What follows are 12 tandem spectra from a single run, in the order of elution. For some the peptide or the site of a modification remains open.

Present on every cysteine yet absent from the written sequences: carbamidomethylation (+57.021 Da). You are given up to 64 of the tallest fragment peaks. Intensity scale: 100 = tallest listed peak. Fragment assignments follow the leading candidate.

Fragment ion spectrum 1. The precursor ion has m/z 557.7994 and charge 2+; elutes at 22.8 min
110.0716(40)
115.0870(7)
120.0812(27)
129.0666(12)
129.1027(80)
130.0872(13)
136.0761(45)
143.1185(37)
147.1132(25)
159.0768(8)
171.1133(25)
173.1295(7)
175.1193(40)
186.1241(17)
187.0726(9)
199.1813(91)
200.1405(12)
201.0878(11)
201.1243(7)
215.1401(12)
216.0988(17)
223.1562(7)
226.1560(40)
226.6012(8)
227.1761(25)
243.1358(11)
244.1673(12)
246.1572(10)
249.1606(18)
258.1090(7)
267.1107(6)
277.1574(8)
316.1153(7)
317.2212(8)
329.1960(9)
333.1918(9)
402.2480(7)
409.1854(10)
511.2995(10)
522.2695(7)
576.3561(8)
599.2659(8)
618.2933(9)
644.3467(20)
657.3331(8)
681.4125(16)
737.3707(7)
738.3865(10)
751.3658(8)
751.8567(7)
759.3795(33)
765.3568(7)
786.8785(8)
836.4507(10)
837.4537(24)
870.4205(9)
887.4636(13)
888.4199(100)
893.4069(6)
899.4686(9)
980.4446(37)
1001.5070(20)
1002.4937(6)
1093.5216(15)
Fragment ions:
  175.1193 y1 +R
  402.2480 y3 +NL
  644.3467 y5 +NQ
  759.3795 y6 +D
  888.4199 y7 +E
  1001.5070 y8 +L
  227.1761 b2 +LL
  199.1813 a2
Best candidate: LLEDNQNLR (confidence 99%)
Mods: none
Monoisotopic mass: 1113.5778 Da
Matched intensity: 29%
Bond coverage: 6 of 8
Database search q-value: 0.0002
Residues the ladder does not order: N5-Q6, N7-L8

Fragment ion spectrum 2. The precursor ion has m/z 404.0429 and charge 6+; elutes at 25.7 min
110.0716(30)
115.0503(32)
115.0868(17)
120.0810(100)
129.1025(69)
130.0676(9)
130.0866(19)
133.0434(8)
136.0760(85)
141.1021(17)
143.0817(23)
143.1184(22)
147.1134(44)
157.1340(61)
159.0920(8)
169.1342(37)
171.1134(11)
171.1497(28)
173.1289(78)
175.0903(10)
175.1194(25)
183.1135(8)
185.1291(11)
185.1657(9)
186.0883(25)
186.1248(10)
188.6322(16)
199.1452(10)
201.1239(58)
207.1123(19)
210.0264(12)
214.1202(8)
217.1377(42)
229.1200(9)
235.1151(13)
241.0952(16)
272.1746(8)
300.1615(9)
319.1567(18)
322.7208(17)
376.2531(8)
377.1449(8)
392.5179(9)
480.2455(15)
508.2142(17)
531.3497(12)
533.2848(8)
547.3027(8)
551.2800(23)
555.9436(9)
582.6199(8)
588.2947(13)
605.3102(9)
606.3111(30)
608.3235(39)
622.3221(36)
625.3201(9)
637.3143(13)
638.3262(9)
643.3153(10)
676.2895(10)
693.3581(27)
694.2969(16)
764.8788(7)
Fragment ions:
  147.1134 y1 +K
  376.2531 y3 +TK
  188.6322 y3²⁺
  764.8788 y14²⁺
  555.9436 y15³⁺ +H
  588.2947 y16³⁺ +P
  129.1025 y1-H2O
  130.0866 y1-NH3
  217.1377 a2
  110.0716 H immonium
  136.0760 Y immonium
Best candidate: IMALDLPHGGHLSHGYQTDTKK (confidence 60%)

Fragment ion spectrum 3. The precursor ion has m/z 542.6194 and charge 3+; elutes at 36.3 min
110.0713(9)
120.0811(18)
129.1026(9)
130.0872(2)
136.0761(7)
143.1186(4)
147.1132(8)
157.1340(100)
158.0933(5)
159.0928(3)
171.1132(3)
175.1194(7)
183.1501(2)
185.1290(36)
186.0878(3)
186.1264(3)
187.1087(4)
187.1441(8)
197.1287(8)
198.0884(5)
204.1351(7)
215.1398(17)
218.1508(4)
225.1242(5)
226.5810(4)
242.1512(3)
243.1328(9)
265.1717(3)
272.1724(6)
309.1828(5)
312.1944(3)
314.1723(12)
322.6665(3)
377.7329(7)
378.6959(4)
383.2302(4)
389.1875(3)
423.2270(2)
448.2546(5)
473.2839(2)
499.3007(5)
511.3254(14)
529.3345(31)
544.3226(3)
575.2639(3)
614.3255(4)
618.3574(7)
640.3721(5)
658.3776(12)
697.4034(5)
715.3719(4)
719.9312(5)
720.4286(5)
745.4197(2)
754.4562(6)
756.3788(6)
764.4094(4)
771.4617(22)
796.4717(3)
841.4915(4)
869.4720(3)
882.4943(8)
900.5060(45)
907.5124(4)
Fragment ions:
  175.1194 y1 +R
  272.1724 y2 +P
  499.3007 y4 +NI
  614.3255 y5 +D
  715.3719 y6 +T
  171.1132 b2 +GL
  242.1512 b3 +A
  764.4094 b9
  158.0933 y1-NH3
  143.1186 a2
  110.0713 H immonium
  120.0811 F immonium
Best candidate: GLAHITGGGFTDNIPR (confidence 90%)
Mods: none
Monoisotopic mass: 1624.8322 Da
Matched intensity: 13%
Bond coverage: 8 of 15
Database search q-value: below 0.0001
Residues the ladder does not order: G1-L2, H4-G9, N13-I14
Another precursor seems to contribute: AIELEPTLAK, charge 2, m/z 542.82; its peaks: y1 147.1132, b2 185.1290, y2 218.1508, b3 314.1723, y5 529.3345, y6 658.3776, y7 771.4617, y8 900.5060

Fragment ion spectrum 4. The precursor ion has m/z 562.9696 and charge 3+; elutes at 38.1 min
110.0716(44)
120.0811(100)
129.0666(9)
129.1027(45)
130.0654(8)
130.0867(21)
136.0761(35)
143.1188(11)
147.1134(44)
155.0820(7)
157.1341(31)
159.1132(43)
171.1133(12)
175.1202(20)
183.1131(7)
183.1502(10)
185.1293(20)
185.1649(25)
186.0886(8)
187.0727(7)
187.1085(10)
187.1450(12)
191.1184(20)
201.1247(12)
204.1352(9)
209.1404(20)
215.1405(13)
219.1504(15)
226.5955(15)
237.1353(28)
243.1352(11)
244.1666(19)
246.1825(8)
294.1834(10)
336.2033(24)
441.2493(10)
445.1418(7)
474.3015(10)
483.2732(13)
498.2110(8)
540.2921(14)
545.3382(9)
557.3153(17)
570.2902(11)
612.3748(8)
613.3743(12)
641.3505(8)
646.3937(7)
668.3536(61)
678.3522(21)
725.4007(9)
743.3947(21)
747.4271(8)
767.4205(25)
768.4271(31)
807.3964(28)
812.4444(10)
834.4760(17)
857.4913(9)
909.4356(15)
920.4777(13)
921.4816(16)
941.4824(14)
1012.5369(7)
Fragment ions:
  147.1134 y1 +K
  246.1825 y2 +V
  678.3522 y6
  807.3964 y7 +E
  920.4777 y8 +I
  237.1353 b2 +HV
  336.2033 b3 +V
  483.2732 b4 +F
  540.2921 b5 +G
  668.3536 b6 +Q
  767.4205 b7 +V
  129.1027 y1-H2O
  130.0867 y1-NH3
  743.3947 y7-CH4SO
  209.1404 a2
  186.0886 int GQ
  187.0727 int EG
  215.1405 int IE-CO
  243.1352 int IE
  110.0716 H immonium
  120.0811 F immonium
Best candidate: HVVFGQVIEGM(+15.99)EVVK (confidence 99%)
Mods: oxidation on M11
Monoisotopic mass: 1685.8811 Da
Matched intensity: 49%
Bond coverage: 10 of 14
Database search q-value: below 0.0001
Residues the ladder does not order: H1-V2, G10-V13

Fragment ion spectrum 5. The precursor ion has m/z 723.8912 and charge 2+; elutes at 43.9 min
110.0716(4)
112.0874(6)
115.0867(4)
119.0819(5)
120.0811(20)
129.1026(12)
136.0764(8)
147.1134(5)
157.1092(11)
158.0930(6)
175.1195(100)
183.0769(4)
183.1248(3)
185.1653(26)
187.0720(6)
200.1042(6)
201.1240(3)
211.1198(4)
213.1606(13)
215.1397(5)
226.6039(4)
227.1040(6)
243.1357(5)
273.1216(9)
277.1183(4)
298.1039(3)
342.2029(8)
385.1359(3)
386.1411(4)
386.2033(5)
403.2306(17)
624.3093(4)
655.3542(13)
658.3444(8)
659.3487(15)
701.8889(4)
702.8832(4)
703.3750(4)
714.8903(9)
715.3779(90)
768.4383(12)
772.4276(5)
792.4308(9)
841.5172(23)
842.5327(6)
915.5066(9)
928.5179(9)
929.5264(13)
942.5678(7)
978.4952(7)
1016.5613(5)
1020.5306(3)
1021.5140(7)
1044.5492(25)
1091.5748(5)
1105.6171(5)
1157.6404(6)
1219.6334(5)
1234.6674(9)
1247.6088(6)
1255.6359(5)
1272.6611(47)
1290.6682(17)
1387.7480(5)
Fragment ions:
  175.1195 y1 +R
  403.2306 y3 +LD
  792.4308 y6 +IFE
  978.4952 y8 +GE
  1091.5748 y9 +L
  1219.6334 y10 +Q
  1290.6682 y11 +A
  655.3542 b6
  768.4383 b7 +I
  915.5066 b8 +F
  1044.5492 b9 +E
  1157.6404 b10 +L
  1272.6611 b11 +D
  157.1092 y1-H2O
  158.0930 y1-NH3
  273.1216 y2-NH3
  386.2033 y3-NH3
  211.1198 b2-NH3
  1255.6359 b11-NH3
  1016.5613 a9
  714.8903 prec-H2O²⁺
  715.3779 prec-NH3²⁺
  187.0720 int GE
  200.1042 int AQ
  215.1397 int EI-CO
  243.1357 int EI
  277.1183 int FE
  112.0874 R-NH3 immonium
  120.0811 F immonium
Best candidate: RAQLGEIFELDR (confidence 99%)
Mods: none
Monoisotopic mass: 1445.7627 Da
Matched intensity: 65%
Bond coverage: 10 of 11
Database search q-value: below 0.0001
Residues the ladder does not order: G5-E6

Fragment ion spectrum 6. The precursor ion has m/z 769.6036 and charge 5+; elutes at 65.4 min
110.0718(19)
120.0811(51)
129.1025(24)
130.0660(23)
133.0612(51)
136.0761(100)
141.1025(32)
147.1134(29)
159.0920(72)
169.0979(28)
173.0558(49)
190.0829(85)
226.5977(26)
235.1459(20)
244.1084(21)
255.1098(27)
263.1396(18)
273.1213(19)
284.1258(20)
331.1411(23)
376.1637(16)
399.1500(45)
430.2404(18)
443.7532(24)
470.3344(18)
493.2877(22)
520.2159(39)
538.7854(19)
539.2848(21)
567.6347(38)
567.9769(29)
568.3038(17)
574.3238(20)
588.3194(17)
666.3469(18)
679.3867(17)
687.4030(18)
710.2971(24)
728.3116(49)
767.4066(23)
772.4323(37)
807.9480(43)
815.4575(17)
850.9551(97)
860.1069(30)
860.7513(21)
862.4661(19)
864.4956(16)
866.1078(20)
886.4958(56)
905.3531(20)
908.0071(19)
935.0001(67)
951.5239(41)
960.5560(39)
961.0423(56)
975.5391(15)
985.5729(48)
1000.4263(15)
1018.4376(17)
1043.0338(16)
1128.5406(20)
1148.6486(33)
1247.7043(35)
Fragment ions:
  862.4661 y8
  975.5391 y9 +L
  850.9551 y16²⁺
  567.6347 y16³⁺
  935.0001 y18²⁺ +PA
  1043.0338 y20²⁺ +TD
  866.1078 y25³⁺
  574.3238 b6
  687.4030 b7 +I
  815.4575 b8 +Q
  886.4958 b9 +A
  443.7532 b9²⁺
  985.5729 b10 +V
  493.2877 b10²⁺
  1148.6486 b11 +Y
  1247.7043 b12 +V
  169.0979 b2-NH3
  235.1459 b5-H2O²⁺
  284.1258 int PAD
  399.1500 int PADD
  539.2848 int PAPATT
  110.0718 H immonium
  120.0811 F immonium
  136.0761 Y immonium
Best candidate: KGSITSIQAVYVPADDLTDPAPATTFAHLDATTVLSR via the M+1 peak (confidence 90%)
Mods: none
Monoisotopic mass: 3841.9738 Da
Matched intensity: 42%
Bond coverage: 12 of 36
Residues the ladder does not order: K1-S6, P13-L17, T18-D19, P20-A21, P22-H28, D30-R37

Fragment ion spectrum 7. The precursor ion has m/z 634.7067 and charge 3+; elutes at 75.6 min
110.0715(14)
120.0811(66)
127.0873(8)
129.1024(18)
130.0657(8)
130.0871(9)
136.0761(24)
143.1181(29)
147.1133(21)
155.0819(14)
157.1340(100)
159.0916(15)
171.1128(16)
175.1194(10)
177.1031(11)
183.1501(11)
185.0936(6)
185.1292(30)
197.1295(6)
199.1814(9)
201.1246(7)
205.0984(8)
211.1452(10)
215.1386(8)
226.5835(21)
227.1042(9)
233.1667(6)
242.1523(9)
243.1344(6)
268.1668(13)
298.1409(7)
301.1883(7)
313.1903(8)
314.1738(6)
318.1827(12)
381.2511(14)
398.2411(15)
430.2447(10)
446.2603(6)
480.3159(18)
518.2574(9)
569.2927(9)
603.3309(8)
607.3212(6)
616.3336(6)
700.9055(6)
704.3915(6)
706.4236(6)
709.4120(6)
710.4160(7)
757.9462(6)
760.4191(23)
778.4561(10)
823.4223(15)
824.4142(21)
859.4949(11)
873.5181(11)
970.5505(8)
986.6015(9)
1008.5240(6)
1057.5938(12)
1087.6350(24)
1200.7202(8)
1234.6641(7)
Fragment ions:
  147.1133 y1 +K
  446.2603 y4 +EGI
  760.4191 y7 +GKE
  873.5181 y8 +I
  986.6015 y9 +L
  1087.6350 y10 +T
  1200.7202 y11 +I
  700.9055 y13²⁺ +EA
  859.4949 y16²⁺ +GFI
  185.1292 b2 +AI
  242.1523 b3 +G
  129.1024 y1-H2O
  130.0871 y1-NH3
  157.1340 a2
  314.1738 int IEA
  318.1827 int IGF
  120.0811 F immonium
Best candidate: AIGFIEAITLIGKEEGIK (confidence 95%)
Mods: none
Monoisotopic mass: 1901.0874 Da
Matched intensity: 43%
Bond coverage: 10 of 17
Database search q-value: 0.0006
Residues the ladder does not order: A1-I2, F4-I5, E6-A7, G12-E14, E15-I17

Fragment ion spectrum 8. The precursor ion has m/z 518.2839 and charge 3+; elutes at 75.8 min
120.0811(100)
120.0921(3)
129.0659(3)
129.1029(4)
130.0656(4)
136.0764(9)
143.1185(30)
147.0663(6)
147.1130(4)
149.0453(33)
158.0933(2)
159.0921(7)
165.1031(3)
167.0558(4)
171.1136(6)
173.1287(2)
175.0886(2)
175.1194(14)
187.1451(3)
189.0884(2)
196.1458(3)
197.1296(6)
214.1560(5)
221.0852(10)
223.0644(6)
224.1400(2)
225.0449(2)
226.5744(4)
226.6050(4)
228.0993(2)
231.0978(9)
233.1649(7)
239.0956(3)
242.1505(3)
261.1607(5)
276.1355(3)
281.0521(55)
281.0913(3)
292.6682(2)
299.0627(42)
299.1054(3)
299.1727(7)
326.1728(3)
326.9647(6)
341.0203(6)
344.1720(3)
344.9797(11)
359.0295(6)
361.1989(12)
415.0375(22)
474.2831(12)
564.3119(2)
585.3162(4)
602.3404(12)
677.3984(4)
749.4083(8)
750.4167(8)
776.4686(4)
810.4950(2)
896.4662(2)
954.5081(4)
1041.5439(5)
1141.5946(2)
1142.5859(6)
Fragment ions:
  175.1194 y1 +R
  361.1989 y2 +W
  474.2831 y3 +I
  602.3404 y4 +Q
  749.4083 y5 +F
  896.4662 y6 +F
  1141.5946 y9 +TSG
  171.1136 b2 +GI
  299.1727 b3 +Q
  158.0933 y1-NH3
  344.1720 y2-NH3
  585.3162 y4-NH3
  143.1185 a2
  120.0811 F immonium
  159.0921 W immonium
Best candidate: GIQITSGFFQIWR (confidence 99%)
Mods: none
Monoisotopic mass: 1551.8198 Da
Matched intensity: 39%
Bond coverage: 9 of 12
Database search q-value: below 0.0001
Residues the ladder does not order: G1-I2, T5-G7

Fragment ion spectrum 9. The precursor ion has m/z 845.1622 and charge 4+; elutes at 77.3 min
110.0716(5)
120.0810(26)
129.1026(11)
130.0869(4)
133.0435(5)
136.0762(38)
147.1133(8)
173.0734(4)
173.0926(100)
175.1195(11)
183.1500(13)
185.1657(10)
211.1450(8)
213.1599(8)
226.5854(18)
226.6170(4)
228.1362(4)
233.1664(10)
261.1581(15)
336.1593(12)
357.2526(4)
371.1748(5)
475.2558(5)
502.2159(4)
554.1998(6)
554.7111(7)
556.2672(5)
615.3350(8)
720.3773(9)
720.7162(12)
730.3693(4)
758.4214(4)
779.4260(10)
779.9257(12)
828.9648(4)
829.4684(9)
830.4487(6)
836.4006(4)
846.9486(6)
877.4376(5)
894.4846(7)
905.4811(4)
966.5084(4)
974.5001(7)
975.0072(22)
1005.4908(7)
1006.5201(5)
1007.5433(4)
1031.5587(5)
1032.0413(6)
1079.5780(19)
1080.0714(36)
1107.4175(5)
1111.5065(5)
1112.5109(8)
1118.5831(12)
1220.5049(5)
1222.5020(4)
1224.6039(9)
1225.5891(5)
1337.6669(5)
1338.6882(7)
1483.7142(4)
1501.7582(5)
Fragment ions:
  175.1195 y1 +R
  779.4260 y13²⁺
  828.9648 y14²⁺ +V
  894.4846 y15²⁺ +M
  974.5001 y16²⁺ +C
  1079.5780 y18²⁺ +PL
  1107.4175 b10
  554.1998 b10²⁺
  1220.5049 b11 +I
  120.0810 F immonium
  133.0435 C(cam) immonium
  779.9257 y13²⁺ iso1
  1080.0714 y18²⁺ iso1
Best candidate: M(+15.99)DNCKPCGGAIPLCMVGEFNLPLDIIDRR (confidence 90%)
Mods: oxidation on M1
Monoisotopic mass: 3376.5859 Da
Matched intensity: 24%
Bond coverage: 7 of 28
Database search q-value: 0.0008
Residues the ladder does not order: M1-A10, P12-L13, G17-R28

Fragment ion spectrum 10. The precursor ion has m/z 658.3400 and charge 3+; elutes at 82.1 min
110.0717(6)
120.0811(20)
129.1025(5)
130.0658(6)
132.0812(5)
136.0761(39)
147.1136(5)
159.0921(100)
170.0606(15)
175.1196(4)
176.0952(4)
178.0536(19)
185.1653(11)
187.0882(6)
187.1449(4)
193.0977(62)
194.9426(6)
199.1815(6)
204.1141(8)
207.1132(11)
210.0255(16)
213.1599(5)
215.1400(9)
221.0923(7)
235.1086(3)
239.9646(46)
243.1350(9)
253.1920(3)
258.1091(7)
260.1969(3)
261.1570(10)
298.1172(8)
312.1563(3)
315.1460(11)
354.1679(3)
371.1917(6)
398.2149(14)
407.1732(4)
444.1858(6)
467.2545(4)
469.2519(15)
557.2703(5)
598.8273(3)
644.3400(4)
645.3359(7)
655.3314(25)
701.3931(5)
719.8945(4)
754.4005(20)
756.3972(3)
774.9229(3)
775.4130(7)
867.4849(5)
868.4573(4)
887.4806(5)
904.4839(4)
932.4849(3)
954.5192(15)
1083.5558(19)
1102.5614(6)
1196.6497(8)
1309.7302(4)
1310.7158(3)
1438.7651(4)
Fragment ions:
  147.1136 y1 +K
  261.1570 y2 +N
  398.2149 y3 +H
  469.2519 y4 +A
  655.3314 y5 +W
  754.4005 y6 +V
  867.4849 y7 +I
  954.5192 y8 +S
  1083.5558 y9 +E
  1196.6497 y10 +I
  598.8273 y10²⁺
  1309.7302 y11 +L
  1438.7651 y12 +E
  719.8945 y12²⁺
  221.0923 b2 +GY
  407.1732 b3 +W
  129.1025 y1-H2O
  774.9229 y13-H2O²⁺
  775.4130 y13-NH3²⁺
  868.4573 y14-NH3²⁺
  193.0977 a2
  185.1653 int IV-CO
  213.1599 int IV
  215.1400 int EL-CO
  243.1350 int EL
  258.1091 int QE
  315.1460 int WQ
  371.1917 int QEL
  444.1858 int WQE
  557.2703 int WQEL
  110.0717 H immonium
  136.0761 Y immonium
  159.0921 W immonium
Best candidate: GYWQELIESIVWAHNK (confidence 99%)
Mods: none
Monoisotopic mass: 1971.9843 Da
Matched intensity: 65%
Bond coverage: 14 of 15
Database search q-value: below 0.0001
Residues the ladder does not order: G1-Y2

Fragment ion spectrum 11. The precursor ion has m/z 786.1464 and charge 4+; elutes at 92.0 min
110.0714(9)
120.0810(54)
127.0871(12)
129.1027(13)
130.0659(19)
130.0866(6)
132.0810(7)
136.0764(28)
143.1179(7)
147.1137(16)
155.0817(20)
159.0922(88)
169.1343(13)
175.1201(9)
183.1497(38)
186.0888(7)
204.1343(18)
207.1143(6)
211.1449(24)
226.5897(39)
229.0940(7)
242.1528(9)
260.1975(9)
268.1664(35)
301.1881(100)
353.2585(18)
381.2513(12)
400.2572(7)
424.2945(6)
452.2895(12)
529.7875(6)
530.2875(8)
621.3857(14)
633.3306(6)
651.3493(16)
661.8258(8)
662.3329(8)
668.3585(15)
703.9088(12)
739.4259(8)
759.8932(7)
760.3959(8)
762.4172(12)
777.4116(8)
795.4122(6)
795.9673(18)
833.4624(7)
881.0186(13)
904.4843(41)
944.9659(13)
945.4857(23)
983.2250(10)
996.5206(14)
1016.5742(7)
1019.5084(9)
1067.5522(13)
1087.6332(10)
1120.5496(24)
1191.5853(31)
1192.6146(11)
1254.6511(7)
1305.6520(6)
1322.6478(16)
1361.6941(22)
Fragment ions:
  147.1137 y1 +K
  204.1343 y2 +G
  301.1881 y3 +P
  400.2572 y4 +V
  762.4172 y7 +TNF
  833.4624 y8 +A
  996.5206 y9 +Y
  1067.5522 y10 +A
  155.0817 b2 +GP
  268.1664 b3 +I
  1322.6478 b12
  661.8258 b12²⁺
  759.8932 b14²⁺ +PV
  795.4122 b15²⁺ +A
  944.9659 b18²⁺ +NNA
  129.1027 y1-H2O
  130.0866 y1-NH3
  127.0871 a2
  183.1497 int PI-CO
  186.0888 int AN
  211.1449 int PI
  229.0940 int NN
  110.0714 H immonium
  120.0810 F immonium
  136.0764 Y immonium
  159.0922 W immonium
  662.3329 b12²⁺ iso1
  760.3959 b14²⁺ iso1
Best candidate: GPIENLFDHIADPVANNAWAYATNFVPGK (confidence 99%)
Mods: none
Monoisotopic mass: 3140.5356 Da
Matched intensity: 55%
Bond coverage: 14 of 28
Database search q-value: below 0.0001
Residues the ladder does not order: G1-P2, E4-D12, P13-V14, N16-A18, T23-F25

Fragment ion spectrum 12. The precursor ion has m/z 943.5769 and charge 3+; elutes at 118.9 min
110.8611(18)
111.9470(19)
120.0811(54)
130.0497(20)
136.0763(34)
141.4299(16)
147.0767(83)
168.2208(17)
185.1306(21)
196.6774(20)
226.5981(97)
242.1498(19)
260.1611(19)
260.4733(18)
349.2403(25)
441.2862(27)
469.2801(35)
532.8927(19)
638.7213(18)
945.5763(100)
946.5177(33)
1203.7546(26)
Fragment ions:
  147.0767 y1 +Q
  260.1611 y2 +L
  185.1306 b2 +AI
  242.1498 b3 +G
  469.2801 b6 +GGL
  130.0497 y1-NH3
  441.2862 a6
  136.0763 Y immonium
Best candidate: AIGGGLPPIGVIVGLLAGLGAVGALLVYGLQ (confidence 60%)

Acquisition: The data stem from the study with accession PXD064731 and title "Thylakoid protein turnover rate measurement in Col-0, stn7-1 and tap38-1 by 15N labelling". In terms of species, the sample is from Arabidopsis thaliana. The study asks how state transitions affect thylakoid protein turnover in Arabidopsis. In vivo 15N labelling was used to measure turnover rates in wild type Col-0 and in stn7-1 and tap38-1 knockout mutants, which are locked in State I and State II respectively. Only two wild-type runs, at labelling time points T0 and T1, are present here. Digest: trypsin. Which instrument and fragmentation? Orbitrap Exploris 240 and HCD.